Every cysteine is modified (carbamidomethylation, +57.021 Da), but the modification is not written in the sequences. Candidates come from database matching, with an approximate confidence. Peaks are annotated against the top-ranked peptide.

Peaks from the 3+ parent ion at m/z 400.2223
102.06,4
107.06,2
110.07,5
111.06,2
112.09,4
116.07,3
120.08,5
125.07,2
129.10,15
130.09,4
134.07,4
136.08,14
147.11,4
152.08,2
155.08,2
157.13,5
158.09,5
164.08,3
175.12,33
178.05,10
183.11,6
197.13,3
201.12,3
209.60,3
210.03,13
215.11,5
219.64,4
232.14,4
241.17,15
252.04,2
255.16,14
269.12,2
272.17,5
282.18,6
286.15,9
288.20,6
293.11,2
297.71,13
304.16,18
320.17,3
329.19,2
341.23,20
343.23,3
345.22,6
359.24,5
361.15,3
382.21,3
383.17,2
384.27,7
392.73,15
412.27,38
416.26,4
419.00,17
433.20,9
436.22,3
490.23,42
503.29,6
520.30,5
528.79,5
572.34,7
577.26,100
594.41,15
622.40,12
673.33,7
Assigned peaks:
y1+	175.12
y2+	304.16
y3+	433.20
y4+	490.23
y5+	577.26
b3+	341.23
b4+	412.27
b5++	255.16
b6+	622.40
y1-NH3+	158.09
y2-H2O+	286.15
a2+	157.13
a4+	384.27
a6+	594.41
int. LS-H2O	183.11
int. LS	201.12
int. APL	282.18
immonium E	102.06
immonium R-NH3	112.09
Proposed sequence: ALRAPLSGEER
Match probability: 99%
Modified residues: none | Formula: C50H87N17O17 | Calculated monoisotopic mass: 1197.6466 Da | Precursor error: -1.3 ppm | Explained intensity: 58% | Backbone bonds with an ion: 8 of 10 | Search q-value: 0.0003 | Organism: Chlamydomonas reinhardtii | Residues whose order the peaks leave open: A1-R3

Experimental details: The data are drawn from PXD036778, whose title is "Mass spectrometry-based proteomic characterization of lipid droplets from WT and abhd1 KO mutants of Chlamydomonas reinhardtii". Species sampled: Chlamydomonas reinhardtii. Lipid droplets were isolated from nitrogen-starved Chlamydomonas reinhardtii wild type and two abhd1 insertional knockout mutants. Label-free proteomics compares the LD protein composition between the mutants and wild type, with three replicates each. Sample details: material: isolated lipid droplets; treatment: nitrogen starvation; genotype: abhd1-1 knockout. Proteins were subjected to digestion with trypsin. Acquired on Q Exactive HF.